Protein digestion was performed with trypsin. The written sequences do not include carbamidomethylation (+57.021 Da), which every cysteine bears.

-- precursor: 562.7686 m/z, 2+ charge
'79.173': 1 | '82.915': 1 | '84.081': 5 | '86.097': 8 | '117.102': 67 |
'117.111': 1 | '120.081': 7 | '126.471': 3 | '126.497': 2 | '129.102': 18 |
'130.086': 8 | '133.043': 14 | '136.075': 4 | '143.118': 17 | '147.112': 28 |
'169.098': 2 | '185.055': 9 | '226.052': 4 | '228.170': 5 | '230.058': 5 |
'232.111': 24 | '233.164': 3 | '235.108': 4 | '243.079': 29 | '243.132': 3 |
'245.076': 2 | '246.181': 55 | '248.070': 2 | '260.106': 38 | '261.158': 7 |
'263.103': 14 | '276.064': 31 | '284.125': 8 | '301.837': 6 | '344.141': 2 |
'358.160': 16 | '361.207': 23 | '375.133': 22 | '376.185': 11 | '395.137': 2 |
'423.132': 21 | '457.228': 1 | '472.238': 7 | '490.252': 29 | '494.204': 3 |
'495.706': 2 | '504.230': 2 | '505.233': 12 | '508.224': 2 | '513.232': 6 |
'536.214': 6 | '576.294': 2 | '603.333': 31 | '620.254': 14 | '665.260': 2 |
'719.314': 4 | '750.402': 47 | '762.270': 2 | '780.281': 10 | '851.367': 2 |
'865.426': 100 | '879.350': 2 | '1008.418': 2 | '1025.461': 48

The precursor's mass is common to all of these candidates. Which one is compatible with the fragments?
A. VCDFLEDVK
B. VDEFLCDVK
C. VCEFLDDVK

Pick A, VCDFLEDVK. Match counts for b and y ions: 12 for A, 7 for B and 9 for C.

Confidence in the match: almost certain
Identified fragments: immonium K-NH3 84.08, immonium L/I 86.10, immonium F 120.08, y1-H2O 129.10, y1-NH3 130.09, immonium C(cam) 133.04, y1 147.11, y2-H2O 228.17, a2 232.11, internal FL-CO 233.16, internal DF-CO 235.11, internal LE 243.13, internal ED 245.08, y2 246.18, internal CD-CO 248.07, b2 260.11, internal FL 261.16, internal DF 263.10, internal CD 276.06, internal LED 358.16, y3 361.21, b3 375.13, internal DFL 376.19, internal CDF 423.13, internal LEDV 457.23, y4-H2O 472.24, y4 490.25, y8-H2O++ 504.23, y8++ 513.23, internal CDFL 536.21, y5 603.33, y6 750.40, y7 865.43, b7 879.35, y8 1025.46